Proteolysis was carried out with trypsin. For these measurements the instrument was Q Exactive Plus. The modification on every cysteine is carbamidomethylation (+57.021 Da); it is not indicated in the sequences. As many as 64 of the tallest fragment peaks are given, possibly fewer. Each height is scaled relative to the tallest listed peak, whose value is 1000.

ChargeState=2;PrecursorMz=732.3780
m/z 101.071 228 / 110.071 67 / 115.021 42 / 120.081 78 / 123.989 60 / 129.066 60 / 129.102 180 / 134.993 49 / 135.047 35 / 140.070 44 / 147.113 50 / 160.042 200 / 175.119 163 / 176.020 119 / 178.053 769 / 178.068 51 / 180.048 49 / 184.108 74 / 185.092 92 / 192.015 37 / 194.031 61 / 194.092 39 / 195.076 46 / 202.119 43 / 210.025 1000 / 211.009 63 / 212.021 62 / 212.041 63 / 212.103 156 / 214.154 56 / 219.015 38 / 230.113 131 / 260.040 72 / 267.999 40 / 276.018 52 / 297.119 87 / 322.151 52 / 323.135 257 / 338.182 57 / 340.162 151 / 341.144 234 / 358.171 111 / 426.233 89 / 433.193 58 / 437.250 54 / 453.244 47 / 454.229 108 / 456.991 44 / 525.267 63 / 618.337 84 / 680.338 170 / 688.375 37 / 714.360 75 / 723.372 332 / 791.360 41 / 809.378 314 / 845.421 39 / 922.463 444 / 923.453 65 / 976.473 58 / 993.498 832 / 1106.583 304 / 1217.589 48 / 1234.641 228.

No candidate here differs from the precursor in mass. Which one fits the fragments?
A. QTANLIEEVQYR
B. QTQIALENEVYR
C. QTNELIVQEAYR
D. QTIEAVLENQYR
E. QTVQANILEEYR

Candidate B, QTQIALENEVYR. b and y ions matched in the spectrum: 4 for A, 11 for B, 4 for C, 4 for D and 4 for E.

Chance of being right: 99%
Identified fragments:
y8: 993.498
y7: 922.463
p-H2O++: 723.372
y6: 809.378
y9: 1106.583
b3-NH3: 341.144
a1: 101.071
y10: 1234.641
y5: 680.338
y1: 175.119
b2-H2O: 212.103
b3-H2O: 340.162
b2: 230.113
b3: 358.171
b4-NH3: 454.229
b5-NH3: 525.267
y8-NH3: 976.473
y2: 338.182
y3: 437.250
b4-H2O: 453.244
a2: 202.119
y6-H2O: 791.360